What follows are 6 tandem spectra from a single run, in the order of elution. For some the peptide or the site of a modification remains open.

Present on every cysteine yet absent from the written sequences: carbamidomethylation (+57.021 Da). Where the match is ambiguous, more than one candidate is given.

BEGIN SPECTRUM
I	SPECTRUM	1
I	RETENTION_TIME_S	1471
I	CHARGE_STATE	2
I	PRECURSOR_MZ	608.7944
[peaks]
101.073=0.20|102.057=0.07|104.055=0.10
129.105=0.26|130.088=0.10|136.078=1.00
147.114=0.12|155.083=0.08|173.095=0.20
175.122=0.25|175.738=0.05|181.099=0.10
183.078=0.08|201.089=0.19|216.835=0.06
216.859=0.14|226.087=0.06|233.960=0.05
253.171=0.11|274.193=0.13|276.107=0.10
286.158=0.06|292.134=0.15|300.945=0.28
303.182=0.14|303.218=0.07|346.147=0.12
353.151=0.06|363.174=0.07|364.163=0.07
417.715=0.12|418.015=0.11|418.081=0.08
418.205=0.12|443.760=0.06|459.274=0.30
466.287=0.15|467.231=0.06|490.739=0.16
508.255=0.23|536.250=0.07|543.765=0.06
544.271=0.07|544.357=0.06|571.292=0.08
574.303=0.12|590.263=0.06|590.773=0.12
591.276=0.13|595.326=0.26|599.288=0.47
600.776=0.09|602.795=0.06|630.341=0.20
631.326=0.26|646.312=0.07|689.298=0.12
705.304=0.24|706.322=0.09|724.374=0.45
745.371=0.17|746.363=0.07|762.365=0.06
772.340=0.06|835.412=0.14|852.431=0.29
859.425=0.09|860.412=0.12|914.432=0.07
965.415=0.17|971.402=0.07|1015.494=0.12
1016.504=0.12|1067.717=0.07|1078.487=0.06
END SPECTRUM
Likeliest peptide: EAYQEEYRK isolated at M+1
Confidence: very high, 99%
Next best: nothing close
Chemical formula: C53H78N14O19 | Source protein: Cation:proton antiporter (RAK27_03795, A0AAW9JQL1) | Residues whose order the peaks leave open: none
Fragment assignments: 147.114 [y1 +K], 303.218 [y2 +R], 466.287 [y3 +Y], 595.326 [y4 +E], 724.374 [y5 +E], 852.431 [y6 +Q], 1015.494 [y7 +Y], 508.255 [y7(2+)], 543.765 [y8(2+) +A], 201.089 [b2 +EA], 129.105 [y1-H2O], 130.088 [y1-NH3], 835.412 [y6-NH3], 417.715 [y6-H2O(2+)], 418.205 [y6-NH3(2+)], 183.078 [b2-H2O], 346.147 [b3-H2O], 102.057 [a1], 173.095 [a2], 599.288 [prec-H2O(2+)], 363.174 [int(AYQ)], 101.073 [Imm-Q], 136.078 [Imm-Y], 544.271 [y8(2+) iso1], 1016.504 [y7 iso1]

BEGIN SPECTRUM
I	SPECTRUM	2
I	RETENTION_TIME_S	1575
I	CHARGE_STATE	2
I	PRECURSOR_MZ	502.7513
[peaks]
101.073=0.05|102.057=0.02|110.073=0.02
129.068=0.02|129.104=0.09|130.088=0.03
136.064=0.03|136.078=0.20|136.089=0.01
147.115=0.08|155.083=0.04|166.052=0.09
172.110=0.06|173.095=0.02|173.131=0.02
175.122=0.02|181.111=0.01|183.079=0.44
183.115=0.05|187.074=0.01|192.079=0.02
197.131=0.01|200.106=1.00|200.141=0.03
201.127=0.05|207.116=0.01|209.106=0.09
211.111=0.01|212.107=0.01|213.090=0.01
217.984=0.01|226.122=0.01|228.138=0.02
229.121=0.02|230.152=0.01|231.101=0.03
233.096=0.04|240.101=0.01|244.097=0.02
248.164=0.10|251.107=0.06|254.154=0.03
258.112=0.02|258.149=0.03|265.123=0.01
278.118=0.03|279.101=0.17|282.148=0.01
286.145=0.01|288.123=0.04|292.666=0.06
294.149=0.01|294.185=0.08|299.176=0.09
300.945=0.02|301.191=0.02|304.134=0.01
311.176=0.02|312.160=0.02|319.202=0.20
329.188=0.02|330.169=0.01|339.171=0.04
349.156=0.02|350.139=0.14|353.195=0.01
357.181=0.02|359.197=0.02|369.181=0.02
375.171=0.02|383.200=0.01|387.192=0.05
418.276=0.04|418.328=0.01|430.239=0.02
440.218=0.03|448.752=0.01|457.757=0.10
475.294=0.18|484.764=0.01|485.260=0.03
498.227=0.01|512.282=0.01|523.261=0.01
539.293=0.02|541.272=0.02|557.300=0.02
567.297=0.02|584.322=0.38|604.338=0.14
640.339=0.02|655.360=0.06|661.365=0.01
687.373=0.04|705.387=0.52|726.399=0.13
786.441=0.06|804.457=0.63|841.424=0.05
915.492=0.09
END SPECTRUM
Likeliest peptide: YN[Deamidated]AAPGTGPR
Confidence: very high, 99%
Next best: nothing close
Chemical formula: C43H65N13O15 | Source protein: Lactonase family protein (RAK27_01420, A0AAW9JP01) | Residues whose order the peaks leave open: P5-P9
Fragment assignments: 175.122 [y1 +R], 584.322 [y6], 292.666 [y6(2+)], 655.360 [y7 +A], 726.399 [y8 +A], 841.424 [y9 +N[Deamidated]], 279.101 [b2 +YN[Deamidated]], 350.139 [b3 +A], 567.297 [y6-NH3], 251.107 [a2], 136.078 [Imm-Y]

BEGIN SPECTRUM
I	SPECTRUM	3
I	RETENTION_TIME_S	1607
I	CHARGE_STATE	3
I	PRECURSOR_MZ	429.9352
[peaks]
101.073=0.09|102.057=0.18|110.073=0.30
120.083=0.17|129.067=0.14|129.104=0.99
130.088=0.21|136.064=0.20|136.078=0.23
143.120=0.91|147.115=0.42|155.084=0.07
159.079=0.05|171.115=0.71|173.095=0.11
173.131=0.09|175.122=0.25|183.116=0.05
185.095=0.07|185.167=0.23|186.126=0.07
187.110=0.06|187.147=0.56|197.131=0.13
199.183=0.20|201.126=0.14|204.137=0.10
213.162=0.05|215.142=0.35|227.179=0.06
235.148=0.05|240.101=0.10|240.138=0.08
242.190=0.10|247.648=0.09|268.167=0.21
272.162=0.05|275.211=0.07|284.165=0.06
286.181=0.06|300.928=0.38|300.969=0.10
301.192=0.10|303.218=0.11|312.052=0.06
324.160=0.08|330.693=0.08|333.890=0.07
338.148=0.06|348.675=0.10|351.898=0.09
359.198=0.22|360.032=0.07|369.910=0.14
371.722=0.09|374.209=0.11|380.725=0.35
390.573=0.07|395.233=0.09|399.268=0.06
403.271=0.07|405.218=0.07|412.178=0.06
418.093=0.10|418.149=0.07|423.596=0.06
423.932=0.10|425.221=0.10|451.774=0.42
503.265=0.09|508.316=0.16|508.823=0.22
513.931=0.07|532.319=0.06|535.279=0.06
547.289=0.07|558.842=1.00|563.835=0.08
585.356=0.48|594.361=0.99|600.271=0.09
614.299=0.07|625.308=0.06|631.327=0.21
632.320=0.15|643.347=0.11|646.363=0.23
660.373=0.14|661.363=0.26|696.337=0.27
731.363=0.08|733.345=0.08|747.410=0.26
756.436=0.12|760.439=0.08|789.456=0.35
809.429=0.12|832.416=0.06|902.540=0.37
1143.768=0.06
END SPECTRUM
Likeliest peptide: VATILKEEQKK isolated at M+1
Confidence: very high, 99%
Next best: nothing close
Chemical formula: C57H103N15O18 | Source protein: Bifunctional metallophosphatase/5'-nucleotidase (RAK27_07115, A0AAW9K0N5) | Residues whose order the peaks leave open: none
Fragment assignments: 147.115 [y1 +K], 275.211 [y2 +K], 403.271 [y3 +Q], 532.319 [y4 +E], 661.363 [y5 +E], 789.456 [y6 +K], 395.233 [y6(2+)], 902.540 [y7 +L], 451.774 [y7(2+)], 508.316 [y8(2+) +I], 558.842 [y9(2+) +T], 594.361 [y10(2+) +A], 171.115 [b2 +VA], 272.162 [b3 +T], 129.104 [y1-H2O], 130.088 [y1-NH3], 643.347 [y5-H2O], 585.356 [y10-H2O(2+)], 143.120 [a2], 423.596 [prec-H2O(3+)], 268.167 [int(ATI-H2O)], 286.181 [int(ATI)], 399.268 [int(ATIL)], 101.073 [Imm-Q], 102.057 [Imm-E], 423.932 [prec-H2O(3+) iso1], 508.823 [y8(2+) iso1]

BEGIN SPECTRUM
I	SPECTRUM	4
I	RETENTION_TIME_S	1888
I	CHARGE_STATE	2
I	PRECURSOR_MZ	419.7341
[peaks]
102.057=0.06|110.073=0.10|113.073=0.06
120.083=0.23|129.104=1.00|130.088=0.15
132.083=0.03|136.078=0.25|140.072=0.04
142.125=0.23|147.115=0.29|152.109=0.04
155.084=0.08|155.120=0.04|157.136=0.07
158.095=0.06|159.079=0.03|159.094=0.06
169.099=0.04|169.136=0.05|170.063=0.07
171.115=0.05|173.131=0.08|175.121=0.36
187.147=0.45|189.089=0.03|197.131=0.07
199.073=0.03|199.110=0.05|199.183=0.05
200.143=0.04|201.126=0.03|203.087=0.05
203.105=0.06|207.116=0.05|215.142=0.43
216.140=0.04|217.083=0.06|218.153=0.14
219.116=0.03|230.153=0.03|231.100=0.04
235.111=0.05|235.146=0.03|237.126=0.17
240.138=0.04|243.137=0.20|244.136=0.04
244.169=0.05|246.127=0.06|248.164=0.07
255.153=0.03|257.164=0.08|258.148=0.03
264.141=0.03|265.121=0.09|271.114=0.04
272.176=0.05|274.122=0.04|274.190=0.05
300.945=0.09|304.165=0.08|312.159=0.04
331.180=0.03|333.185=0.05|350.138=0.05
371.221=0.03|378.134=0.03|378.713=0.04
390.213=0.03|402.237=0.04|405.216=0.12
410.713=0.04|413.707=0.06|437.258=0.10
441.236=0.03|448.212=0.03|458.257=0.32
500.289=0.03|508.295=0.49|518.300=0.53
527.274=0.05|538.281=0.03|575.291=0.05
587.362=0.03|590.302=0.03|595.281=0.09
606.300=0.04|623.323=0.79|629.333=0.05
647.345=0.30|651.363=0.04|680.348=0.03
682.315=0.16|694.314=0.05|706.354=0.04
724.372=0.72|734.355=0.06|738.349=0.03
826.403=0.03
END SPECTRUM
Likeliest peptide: ITDAYVR isolated at M+1
Confidence: very high, 99%
Next best: nothing close
Chemical formula: C37H60N10O12 | Source protein: 6-phosphogluconate dehydrogenase, decarboxylating (gndA, A0AAW9K7Q2) | Residues whose order the peaks leave open: none
Fragment assignments: 175.121 [y1 +R], 274.190 [y2 +V], 437.258 [y3 +Y], 508.295 [y4 +A], 623.323 [y5 +D], 724.372 [y6 +T], 215.142 [b2 +IT], 158.095 [y1-NH3], 257.164 [y2-NH3], 606.300 [y5-NH3], 197.131 [b2-H2O], 312.159 [b3-H2O], 187.147 [a2], 350.138 [int(DAY)], 136.078 [Imm-Y]

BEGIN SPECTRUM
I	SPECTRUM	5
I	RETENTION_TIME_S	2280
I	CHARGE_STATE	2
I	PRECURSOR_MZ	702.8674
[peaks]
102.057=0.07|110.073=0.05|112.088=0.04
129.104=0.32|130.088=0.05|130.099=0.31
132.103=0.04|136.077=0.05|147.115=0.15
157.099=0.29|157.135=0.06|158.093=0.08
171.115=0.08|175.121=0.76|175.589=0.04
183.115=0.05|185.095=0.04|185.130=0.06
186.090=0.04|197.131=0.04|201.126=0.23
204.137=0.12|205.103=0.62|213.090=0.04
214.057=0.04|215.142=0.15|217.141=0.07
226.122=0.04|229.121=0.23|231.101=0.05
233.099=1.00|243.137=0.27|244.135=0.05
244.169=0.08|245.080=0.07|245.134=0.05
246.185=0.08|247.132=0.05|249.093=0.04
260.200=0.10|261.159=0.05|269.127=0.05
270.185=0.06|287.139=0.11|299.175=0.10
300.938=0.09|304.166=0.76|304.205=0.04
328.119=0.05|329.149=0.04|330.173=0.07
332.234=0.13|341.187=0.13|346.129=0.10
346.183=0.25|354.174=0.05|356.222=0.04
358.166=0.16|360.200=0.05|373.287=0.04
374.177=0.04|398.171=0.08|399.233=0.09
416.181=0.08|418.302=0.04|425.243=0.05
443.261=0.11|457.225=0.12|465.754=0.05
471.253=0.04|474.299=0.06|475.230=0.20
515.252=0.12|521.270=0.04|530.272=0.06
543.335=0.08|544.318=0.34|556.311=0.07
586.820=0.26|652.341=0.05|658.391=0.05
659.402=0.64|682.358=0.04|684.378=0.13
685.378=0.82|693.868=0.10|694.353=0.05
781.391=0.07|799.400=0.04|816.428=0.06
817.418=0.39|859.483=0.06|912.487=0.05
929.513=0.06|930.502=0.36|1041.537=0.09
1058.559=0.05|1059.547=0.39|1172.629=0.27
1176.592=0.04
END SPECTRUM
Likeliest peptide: TMIELDGTPN[Deamidated]KGK
Confidence: very high, 98%
Next best: nothing close
Chemical formula: C59H101N15O22S | Residues whose order the peaks leave open: D6-T8, P9-N10
Fragment assignments: 147.115 [y1 +K], 204.137 [y2 +G], 332.234 [y3 +K], 544.318 [y5 +PN[Deamidated]], 817.418 [y8 +DGT], 930.502 [y9 +L], 465.754 [y9(2+)], 1059.547 [y10 +E], 530.272 [y10(2+)], 1172.629 [y11 +I], 586.820 [y11(2+)], 652.341 [y12(2+) +M], 233.099 [b2 +TM], 346.183 [b3 +I], 475.230 [b4 +E], 129.104 [y1-H2O], 130.088 [y1-NH3], 684.378 [y7-H2O], 799.400 [y8-H2O], 912.487 [y9-H2O], 1041.537 [y10-H2O], 521.270 [y10-H2O(2+)], 205.103 [a2], 694.353 [prec-NH3(2+)], 341.187 [int(PN[Deamidated]K)], 356.222 [int(IEL)], 358.166 [int(ELD)], 374.177 [int(MIE)], 471.253 [int(IELD)], 102.057 [Imm-E]

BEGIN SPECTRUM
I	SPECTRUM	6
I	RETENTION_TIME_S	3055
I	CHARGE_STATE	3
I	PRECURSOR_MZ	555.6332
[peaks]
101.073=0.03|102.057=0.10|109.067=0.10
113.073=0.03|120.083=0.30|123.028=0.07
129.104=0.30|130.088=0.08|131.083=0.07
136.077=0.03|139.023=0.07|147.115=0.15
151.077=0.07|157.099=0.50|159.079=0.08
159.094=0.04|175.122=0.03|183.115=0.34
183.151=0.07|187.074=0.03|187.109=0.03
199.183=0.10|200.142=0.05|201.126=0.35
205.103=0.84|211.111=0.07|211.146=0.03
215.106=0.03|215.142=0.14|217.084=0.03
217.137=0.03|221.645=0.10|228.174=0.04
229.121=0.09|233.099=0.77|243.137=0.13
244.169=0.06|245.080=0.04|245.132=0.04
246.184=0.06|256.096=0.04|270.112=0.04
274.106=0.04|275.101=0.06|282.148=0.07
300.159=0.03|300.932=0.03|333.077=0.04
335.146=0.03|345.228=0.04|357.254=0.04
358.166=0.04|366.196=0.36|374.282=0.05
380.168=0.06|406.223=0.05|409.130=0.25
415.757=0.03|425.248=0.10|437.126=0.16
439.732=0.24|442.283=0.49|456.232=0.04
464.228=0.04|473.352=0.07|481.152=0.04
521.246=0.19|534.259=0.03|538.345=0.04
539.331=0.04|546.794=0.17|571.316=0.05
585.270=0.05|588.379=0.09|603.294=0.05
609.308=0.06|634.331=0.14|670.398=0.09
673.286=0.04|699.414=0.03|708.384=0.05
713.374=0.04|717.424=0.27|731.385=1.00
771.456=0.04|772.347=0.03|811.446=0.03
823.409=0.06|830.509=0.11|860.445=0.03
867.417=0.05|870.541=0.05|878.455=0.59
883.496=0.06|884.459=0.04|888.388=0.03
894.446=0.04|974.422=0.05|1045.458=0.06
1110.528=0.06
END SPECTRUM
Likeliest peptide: KW[Dioxidation]YVVDATDIPLGR
Confidence: low, 40%
Next best: nothing close
Fragment assignments: 175.122 [y1 +R], 345.228 [y3 +LG], 442.283 [y4 +P], 221.645 [y4(2+)], 670.398 [y6 +DI], 609.308 [b4], 708.384 [b5 +V], 823.409 [b6 +D], 894.446 [b7 +A], 1110.528 [b9 +TD], 538.345 [y5-NH3], 136.077 [Imm-Y], 159.094 [Imm-W]

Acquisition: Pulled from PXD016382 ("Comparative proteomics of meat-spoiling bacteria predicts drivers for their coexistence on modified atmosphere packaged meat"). The sample: material: bacterial cells; medium: meat simulation medium; time: exponential growth phase. Digest: trypsin. Spectra were acquired by HCD fragmentation; the instrument was Q Exactive HF-X.